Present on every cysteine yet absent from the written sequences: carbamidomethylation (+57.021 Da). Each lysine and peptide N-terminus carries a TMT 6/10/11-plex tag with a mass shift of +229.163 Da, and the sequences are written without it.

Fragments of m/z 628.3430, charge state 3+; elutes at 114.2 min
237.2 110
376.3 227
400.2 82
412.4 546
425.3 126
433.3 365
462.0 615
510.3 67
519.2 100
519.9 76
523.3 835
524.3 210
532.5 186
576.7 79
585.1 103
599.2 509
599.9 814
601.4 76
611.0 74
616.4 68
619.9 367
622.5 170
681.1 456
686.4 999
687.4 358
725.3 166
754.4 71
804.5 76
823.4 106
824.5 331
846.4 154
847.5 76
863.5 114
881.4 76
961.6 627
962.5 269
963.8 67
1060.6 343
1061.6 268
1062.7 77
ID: SLGIMDDVHYFK
Confidence: 0.99
Also possible: -
Calculated mass: 1882.0065 Da | Explained intensity: 68% | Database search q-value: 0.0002 | Source protein: Integral membrane protein (PAPYR_933, A0ABQ8UU03) | Taxon: Paratrimastix pyriformis
Peak assignments:
376.3 y1
412.4 y4^2
462.0 y5^2
510.3 y6-18^2
519.2 y6^2
523.3 y2
524.3 y2 13C
576.7 y7^2
599.2 b9^2
622.5 precursor-18^3
681.1 b10^2
686.4 y3
687.4 y3 13C
754.4 b11^2
823.4 y4
846.4 b6
847.5 b6 13C
961.6 b7
962.5 b7 13C
1060.6 b8
1061.6 b8 13C

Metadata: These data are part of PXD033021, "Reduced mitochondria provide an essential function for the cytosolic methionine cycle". Material from Paratrimastix pyriformis was analysed. Cleaved with trypsin. Instrument and fragmentation method: Orbitrap Fusion, CID. Fragment masses are of low resolution, good to about 0.5 m/z.